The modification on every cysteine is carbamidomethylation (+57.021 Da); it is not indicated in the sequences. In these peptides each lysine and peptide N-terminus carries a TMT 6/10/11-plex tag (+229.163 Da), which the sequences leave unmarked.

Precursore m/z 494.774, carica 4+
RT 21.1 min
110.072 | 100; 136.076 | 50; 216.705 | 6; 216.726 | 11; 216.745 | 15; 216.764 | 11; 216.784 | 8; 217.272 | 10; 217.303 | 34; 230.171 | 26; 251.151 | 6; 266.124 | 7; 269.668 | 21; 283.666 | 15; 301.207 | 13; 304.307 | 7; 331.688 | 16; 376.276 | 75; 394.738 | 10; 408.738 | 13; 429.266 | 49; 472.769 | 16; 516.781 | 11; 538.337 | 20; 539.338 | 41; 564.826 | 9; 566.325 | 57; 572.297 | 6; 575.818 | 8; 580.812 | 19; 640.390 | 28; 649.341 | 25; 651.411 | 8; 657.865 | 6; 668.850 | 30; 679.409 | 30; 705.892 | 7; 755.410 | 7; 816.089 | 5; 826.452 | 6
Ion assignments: nothing assigned
ID: unidentified
Measured neutral mass: 1975.067 Da

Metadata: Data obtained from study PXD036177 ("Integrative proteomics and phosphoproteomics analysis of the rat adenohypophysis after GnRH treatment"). The sample was obtained from Rattus norvegicus. Conditions of this sample: material: adenohypophysis; multiplexed conditions: negative control and GnRH (gonadorelin) treated. Proteolytic enzyme: trypsin. Precursors were fragmented using HCD; instrument: Q Exactive HF.